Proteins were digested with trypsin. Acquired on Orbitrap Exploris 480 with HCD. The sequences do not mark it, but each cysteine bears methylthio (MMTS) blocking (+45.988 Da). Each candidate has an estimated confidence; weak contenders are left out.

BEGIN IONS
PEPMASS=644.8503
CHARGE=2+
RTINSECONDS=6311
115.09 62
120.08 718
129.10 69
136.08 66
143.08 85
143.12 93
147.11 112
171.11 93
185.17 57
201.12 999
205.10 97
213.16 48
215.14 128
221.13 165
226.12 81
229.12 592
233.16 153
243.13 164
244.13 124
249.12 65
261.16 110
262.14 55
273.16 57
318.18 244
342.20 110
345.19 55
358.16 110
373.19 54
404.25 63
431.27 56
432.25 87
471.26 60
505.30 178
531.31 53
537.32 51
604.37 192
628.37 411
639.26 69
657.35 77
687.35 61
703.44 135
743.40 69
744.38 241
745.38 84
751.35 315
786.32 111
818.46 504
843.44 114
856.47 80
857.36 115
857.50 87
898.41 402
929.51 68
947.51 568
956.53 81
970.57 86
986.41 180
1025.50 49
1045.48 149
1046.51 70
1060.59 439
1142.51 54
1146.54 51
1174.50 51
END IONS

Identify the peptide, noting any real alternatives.
DILEDVVTSAVK (confidence 0.90)

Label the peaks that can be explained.
147.11  y1
404.25  y4
505.30  y5
604.37  y6
703.44  y7
818.46  y8
947.51  y9
1060.59  y10
229.12  b2
342.20  b3
129.10  y1-H2O
201.12  a2
358.16  internal LED

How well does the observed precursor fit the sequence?
The calculated m/z is 644.8534, so the error is -4.8 ppm.